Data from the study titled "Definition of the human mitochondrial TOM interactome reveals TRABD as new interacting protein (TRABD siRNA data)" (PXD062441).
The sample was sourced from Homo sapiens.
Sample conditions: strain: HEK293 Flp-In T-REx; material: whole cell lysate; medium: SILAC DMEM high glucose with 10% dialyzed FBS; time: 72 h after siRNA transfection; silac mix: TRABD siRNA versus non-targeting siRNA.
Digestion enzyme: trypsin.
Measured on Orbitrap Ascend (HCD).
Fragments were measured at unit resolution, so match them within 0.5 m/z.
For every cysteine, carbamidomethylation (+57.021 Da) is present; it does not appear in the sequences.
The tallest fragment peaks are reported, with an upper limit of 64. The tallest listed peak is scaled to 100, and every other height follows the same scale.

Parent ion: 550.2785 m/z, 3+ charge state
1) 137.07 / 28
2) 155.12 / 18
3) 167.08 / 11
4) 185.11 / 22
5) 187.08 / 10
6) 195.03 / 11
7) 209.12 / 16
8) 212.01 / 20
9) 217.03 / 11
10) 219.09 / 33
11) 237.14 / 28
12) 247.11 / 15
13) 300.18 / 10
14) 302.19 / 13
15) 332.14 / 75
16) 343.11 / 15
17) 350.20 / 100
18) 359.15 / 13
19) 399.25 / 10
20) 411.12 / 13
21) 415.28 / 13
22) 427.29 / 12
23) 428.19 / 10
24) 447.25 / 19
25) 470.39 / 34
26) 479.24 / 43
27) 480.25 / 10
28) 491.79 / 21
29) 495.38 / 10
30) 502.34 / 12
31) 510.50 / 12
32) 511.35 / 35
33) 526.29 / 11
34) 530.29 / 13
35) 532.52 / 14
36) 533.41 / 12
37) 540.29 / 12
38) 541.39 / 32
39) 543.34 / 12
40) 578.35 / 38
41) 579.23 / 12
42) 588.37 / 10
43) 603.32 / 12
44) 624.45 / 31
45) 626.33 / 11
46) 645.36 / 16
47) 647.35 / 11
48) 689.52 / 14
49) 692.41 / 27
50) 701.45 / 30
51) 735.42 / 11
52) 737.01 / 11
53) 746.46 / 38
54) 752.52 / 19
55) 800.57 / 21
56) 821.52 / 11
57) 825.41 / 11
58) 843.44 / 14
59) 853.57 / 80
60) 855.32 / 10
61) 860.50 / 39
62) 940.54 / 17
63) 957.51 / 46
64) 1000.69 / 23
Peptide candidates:
#1 HVIPMNPNTDDLFK(+8) | 99%
Modified residues: a heavy SILAC label on K14; Chemical formula: C67[13C]6H113N17[15N]2O22S; Theoretical neutral mass: 1647.8170 Da; Mass error: -2.0 ppm; Matched intensity: 41%; Cleavages seen: 12 of 13; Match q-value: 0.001; Organism: Homo sapiens; Order not shown by the fragments: H1-V2
Fragment assignments:
1) 137.07 / 28 = unassigned
2) 155.12 / 18 = y1
3) 167.08 / 11 = unassigned
4) 185.11 / 22 = unassigned
5) 187.08 / 10 = unassigned
6) 195.03 / 11 = unassigned
7) 209.12 / 16 = a2
8) 212.01 / 20 = unassigned
9) 217.03 / 11 = unassigned
10) 219.09 / 33 = b2-H2O
11) 237.14 / 28 = b2
12) 247.11 / 15 = unassigned
13) 300.18 / 10 = unassigned
14) 302.19 / 13 = y2
15) 332.14 / 75 = unassigned
16) 343.11 / 15 = unassigned
17) 350.20 / 100 = b3
18) 359.15 / 13 = unassigned
19) 399.25 / 10 = unassigned
20) 411.12 / 13 = unassigned
21) 415.28 / 13 = y3
22) 427.29 / 12 = unassigned
23) 428.19 / 10 = unassigned
24) 447.25 / 19 = b4
25) 470.39 / 34 = y8-H2O^2
26) 479.24 / 43 = y8^2
27) 480.25 / 10 = unassigned
28) 491.79 / 21 = unassigned
29) 495.38 / 10 = unassigned
30) 502.34 / 12 = unassigned
31) 510.50 / 12 = unassigned
32) 511.35 / 35 = unassigned
33) 526.29 / 11 = unassigned
34) 530.29 / 13 = y4
35) 532.52 / 14 = unassigned
36) 533.41 / 12 = unassigned
37) 540.29 / 12 = unassigned
38) 541.39 / 32 = unassigned
39) 543.34 / 12 = unassigned
40) 578.35 / 38 = b5
41) 579.23 / 12 = b5 13C
42) 588.37 / 10 = unassigned
43) 603.32 / 12 = unassigned
44) 624.45 / 31 = unassigned
45) 626.33 / 11 = unassigned
46) 645.36 / 16 = y5
47) 647.35 / 11 = unassigned
48) 689.52 / 14 = unassigned
49) 692.41 / 27 = b6
50) 701.45 / 30 = unassigned
51) 735.42 / 11 = unassigned
52) 737.01 / 11 = unassigned
53) 746.46 / 38 = y6
54) 752.52 / 19 = unassigned
55) 800.57 / 21 = unassigned
56) 821.52 / 11 = unassigned
57) 825.41 / 11 = unassigned
58) 843.44 / 14 = y7-NH3
59) 853.57 / 80 = unassigned
60) 855.32 / 10 = unassigned
61) 860.50 / 39 = y7
62) 940.54 / 17 = unassigned
63) 957.51 / 46 = y8
64) 1000.69 / 23 = unassigned